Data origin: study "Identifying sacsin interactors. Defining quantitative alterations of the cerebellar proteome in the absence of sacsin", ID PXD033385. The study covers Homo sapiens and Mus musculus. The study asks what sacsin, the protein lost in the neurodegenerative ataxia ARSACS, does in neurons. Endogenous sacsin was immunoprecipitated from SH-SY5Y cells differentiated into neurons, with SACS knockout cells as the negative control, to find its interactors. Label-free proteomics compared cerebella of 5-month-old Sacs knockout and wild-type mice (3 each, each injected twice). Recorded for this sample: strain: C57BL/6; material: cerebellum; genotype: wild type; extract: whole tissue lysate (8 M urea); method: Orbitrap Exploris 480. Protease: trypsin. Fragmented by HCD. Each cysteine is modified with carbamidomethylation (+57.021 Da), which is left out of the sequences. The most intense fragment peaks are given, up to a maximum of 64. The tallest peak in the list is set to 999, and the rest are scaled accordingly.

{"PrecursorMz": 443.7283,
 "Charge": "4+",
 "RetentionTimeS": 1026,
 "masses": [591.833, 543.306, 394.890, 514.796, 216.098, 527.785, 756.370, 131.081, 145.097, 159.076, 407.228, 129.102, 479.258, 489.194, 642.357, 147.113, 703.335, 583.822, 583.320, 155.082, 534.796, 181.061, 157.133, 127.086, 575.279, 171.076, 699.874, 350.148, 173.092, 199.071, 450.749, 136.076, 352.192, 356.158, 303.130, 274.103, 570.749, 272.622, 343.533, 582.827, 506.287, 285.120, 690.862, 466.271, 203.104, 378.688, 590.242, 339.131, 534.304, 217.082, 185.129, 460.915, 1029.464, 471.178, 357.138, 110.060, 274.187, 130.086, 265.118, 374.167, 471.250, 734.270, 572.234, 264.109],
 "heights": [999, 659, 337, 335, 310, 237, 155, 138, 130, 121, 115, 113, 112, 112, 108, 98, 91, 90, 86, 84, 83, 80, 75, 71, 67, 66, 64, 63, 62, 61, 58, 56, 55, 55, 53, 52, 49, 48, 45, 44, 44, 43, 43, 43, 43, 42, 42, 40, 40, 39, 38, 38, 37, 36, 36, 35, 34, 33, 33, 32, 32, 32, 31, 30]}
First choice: SQSADTPGPTERERLK (0.99)
Modifications: none
Elemental formula: C72H122N24O28
Mass error: -1.1 ppm
Observed mass: 1770.884 Da
Residues the ladder does not order: S1-Q2, T10-L15
Fragment assignments:
- 127.086: internal-PG-CO
- 129.102: y1-H2O
- 130.086: y1-NH3
- 131.081: internal-SA-CO
- 147.113: y1
- 155.082: internal-PG
- 159.076: internal-SA
- 199.071: b2-NH3
- 216.098: b2
- 217.082: internal-DT
- 274.103: internal-SAD
- 285.120: b3-H2O
- 303.130: b3
- 343.533: y8+++
- 356.158: b4-H2O
- 357.138: b4-NH3
- 374.167: b4
- 394.890: y10+++
- 466.271: y7++
- 489.194: b5
- 506.287: y8-NH3++
- 514.796: y8++
- 534.304: y9-H2O++
- 534.796: y9-NH3++
- 543.306: y9++
- 572.234: b6-H2O
- 582.827: y10-H2O++
- 583.320: y10-NH3++
- 583.822: y10-NH3++ isotope
- 590.242: b6
- 591.833: y10++
- 642.357: y11++
- 690.862: y12-H2O++
- 699.874: y12++